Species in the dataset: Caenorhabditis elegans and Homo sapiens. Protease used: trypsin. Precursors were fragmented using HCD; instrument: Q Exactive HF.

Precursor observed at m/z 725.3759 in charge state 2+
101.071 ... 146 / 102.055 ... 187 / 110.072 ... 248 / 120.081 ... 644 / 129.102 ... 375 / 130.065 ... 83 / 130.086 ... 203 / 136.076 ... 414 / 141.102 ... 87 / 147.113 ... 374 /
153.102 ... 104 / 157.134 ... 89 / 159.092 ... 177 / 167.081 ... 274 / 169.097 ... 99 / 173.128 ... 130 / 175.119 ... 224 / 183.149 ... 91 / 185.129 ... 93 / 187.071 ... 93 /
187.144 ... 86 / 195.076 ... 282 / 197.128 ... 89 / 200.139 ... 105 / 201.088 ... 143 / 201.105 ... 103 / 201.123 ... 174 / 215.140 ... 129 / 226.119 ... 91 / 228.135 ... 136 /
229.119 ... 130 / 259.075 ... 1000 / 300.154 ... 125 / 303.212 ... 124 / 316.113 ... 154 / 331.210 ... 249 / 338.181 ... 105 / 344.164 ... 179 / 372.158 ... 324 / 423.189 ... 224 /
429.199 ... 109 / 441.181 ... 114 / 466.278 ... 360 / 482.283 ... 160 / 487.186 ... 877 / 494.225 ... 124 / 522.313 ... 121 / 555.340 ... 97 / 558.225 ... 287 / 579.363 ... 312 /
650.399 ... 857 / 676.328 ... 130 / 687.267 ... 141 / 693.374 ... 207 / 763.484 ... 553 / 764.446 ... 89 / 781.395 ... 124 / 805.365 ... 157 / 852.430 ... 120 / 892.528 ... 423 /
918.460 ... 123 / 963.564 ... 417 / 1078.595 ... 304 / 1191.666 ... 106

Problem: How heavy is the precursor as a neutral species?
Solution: 1448.737 Da, which is the difference m/z − 1.00728 multiplied by 2.

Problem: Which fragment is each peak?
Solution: {"y1 +K": 147.113, "y2 +R": 303.212, "y3 +Y": 466.278, "y4 +I": 579.363, "y5 +A": 650.399, "y6 +I": 763.484, "y7 +E": 892.528, "y8 +A": 963.564, "y8++": 482.283, "y9 +D": 1078.595, "y10 +L": 1191.666, "b2 +(pyro)-QM(ox)": 259.075, "b3 +L": 372.158, "b4 +D": 487.186, "b5 +A": 558.225, "b6 +E": 687.267, "y1-H2O": 129.102, "y1-NH3": 130.086, "b2-CH4SO": 195.076, "b4-CH4SO": 423.189, "b5-CH4SO": 494.225, "a3": 344.164, "parent-CH4SO++": 693.374, "int(IA-CO)": 157.134, "int(IA)": 185.129, "int(DA)": 187.071, "int(AE)": 201.088, "int(LD-CO)": 201.123, "int(LD)": 229.119, "int(LDA)": 300.154, "int(DAE)": 316.113, "int(LDAE)": 429.199, "imm(Q)": 101.071, "imm(E)": 102.055, "imm(Y)": 136.076}

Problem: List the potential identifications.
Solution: (pyro)-QM(ox)LDAEIAIYRK (99%)

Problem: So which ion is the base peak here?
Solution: It is b2 at m/z 259.075: the first 2 residues (QM), charge 1+.

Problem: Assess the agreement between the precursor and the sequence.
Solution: The calculated m/z comes out at 725.3740, for an error of +2.7 ppm.